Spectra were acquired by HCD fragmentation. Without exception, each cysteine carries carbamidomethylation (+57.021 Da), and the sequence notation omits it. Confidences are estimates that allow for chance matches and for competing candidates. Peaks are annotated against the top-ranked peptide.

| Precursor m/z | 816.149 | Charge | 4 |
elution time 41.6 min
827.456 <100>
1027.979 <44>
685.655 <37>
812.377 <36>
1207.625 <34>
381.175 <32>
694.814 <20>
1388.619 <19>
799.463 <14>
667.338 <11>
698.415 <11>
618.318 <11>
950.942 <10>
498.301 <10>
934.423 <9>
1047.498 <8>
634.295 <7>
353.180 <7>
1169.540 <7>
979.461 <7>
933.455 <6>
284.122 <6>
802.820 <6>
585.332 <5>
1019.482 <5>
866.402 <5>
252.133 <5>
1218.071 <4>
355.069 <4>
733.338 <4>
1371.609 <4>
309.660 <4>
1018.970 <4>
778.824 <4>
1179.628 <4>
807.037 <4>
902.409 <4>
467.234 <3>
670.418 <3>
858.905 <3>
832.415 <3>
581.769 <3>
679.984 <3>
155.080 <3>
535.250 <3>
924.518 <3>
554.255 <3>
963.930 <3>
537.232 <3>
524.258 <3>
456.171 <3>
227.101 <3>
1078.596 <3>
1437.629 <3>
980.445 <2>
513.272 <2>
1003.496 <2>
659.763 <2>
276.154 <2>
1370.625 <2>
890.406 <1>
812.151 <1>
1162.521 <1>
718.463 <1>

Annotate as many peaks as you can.
y2 +EK (276.154), y5 +GRE (618.318), y5(2+) (309.660), y6 +D (733.338), y7 +V (832.415), y8 +T (933.455), y8(2+) (467.234), y10 +ND (1162.521), y10(2+) (581.769), y12 +PE (1388.619), y12(2+) (694.814), y15(2+) +TNI (858.905), y16(2+) +S (902.409), y17(2+) +P (950.942), y17(3+) (634.295), y18(2+) +G (979.461), y19(2+) +P (1027.979), y19(3+) (685.655), y22(2+) +PGE (1169.540), y23(2+) +P (1218.071), y23(3+) (812.377), b4 (498.301), b5 +S (585.332), b6 +L (698.415), b7 +E (827.456), b8 +P (924.518), b10 +PG (1078.596), b11 +E (1207.625), y12-H2O (1370.625), y12-NH3 (1371.609), y19-H2O(2+) (1018.970), a6 (670.418), a7 (799.463), a11 (1179.628), internal PG (155.080), internal EP (227.101), internal PPG (252.133), internal PGE (284.122), internal EPPG (381.175), internal PEND (456.171), internal PPGEPG (535.250), internal PGPSTN (554.255)

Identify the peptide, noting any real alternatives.
RLLDSLEPPGEPGPSTNIPENDTVDGREEK
How sure: almost certain, 98%

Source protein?
Protein TFG (TFG, Q92734), residues 118 to 147.

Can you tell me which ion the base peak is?
m/z 827.456 = b7; the first 7 residues (RLLDSLE), charge 1+.

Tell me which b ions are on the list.
b4, b5, b6, b7, b8, b10 and b11.